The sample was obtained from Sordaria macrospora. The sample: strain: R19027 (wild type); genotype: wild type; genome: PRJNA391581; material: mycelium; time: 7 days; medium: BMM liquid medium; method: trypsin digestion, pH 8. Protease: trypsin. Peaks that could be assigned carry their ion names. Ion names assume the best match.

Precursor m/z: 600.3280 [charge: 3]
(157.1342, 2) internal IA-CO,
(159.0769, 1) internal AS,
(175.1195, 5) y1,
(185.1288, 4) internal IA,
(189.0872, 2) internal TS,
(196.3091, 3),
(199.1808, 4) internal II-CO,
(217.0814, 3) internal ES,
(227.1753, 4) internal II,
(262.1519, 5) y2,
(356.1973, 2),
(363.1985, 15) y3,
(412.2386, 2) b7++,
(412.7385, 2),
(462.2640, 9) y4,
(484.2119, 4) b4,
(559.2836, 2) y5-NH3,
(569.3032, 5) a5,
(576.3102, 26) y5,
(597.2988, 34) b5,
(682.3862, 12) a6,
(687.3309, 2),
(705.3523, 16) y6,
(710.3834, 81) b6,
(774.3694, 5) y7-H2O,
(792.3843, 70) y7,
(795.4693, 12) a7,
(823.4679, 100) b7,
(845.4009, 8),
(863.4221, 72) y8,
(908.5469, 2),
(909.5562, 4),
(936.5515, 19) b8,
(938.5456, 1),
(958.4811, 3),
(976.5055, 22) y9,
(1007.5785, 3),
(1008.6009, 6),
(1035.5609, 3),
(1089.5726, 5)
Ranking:
1. (pyro)-QRESIILIASENVTSR - very strong, 99%
Modifications: cyclisation to pyroglutamate on the N-terminus
Calculated mass: 1797.9585 Da
Matched intensity: 92%
Backbone bonds with an ion: 12 of 15
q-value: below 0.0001
Protein: Serine hydroxymethyltransferase (SMACR_03713, A0A8S9A4H1)
Species: Sordaria macrospora
Residues whose order the peaks leave open: Q1-S4